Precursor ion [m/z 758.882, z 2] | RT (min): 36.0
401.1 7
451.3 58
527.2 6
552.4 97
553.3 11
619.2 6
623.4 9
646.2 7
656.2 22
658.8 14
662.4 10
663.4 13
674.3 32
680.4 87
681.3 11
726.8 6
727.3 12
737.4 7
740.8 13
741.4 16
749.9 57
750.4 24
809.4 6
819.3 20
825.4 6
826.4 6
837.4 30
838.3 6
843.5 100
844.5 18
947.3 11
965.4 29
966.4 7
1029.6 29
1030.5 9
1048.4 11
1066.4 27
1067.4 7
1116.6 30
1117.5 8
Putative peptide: AEAESWYQTK(tmtpro)
P(correct): 99%
Could also be: none
Elemental formula: C62[13C]7H102N14[15N]2O22
Calculated mass: 1515.7530 Da
Explained intensity: 89%
Backbone bonds with an ion: 8 of 9
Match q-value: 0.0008
Precursor neutral mass: 1515.749 Da
Order not fixed by the main ion series: A1-E2
Marked peaks: 401.1: b4 | 451.3: y1 | 552.4: y2 | 553.3: y2 isotope | 623.4: y7++ | 646.2: a6 | 656.2: b6-H2O | 658.8: y8++ | 662.4: y3-H2O | 663.4: y3-NH3 | 674.3: b6 | 680.4: y3 | 681.3: y3 isotope | 749.9: precursor-H2O++ | 809.4: a7 | 819.3: b7-H2O | 825.4: y4-H2O | 837.4: b7 | 838.3: b7 isotope | 843.5: y4 | 844.5: y4 isotope | 947.3: b8-H2O | 965.4: b8 | 966.4: b8 isotope | 1029.6: y5 | 1030.5: y5 isotope | 1048.4: b9-H2O | 1066.4: b9 | 1067.4: b9 isotope | 1116.6: y6 | 1117.5: y6 isotope

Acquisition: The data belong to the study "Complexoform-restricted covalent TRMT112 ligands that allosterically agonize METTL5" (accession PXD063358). The material is from Homo sapiens. Sample details: strain: Ramos; material: cells; extract: streptavidin enrichment of probe-labelled proteins (protein-directed ABPP); method: TMT multiplex, MS3, Orbitrap; multiplexed conditions: DMSO or competitors FWG-1A, FWG-1B, FWG-2A, FWG-2B (50 µM, 3 h) followed by alkyne probes FWG-3A, FWG-3B, FWG-4A, FWG-4B (10 µM, 1 h); fraction: 05. Protease for the digest: trypsin. Frag. method: CID. The fragment scans are low resolution (about ±0.5 m/z).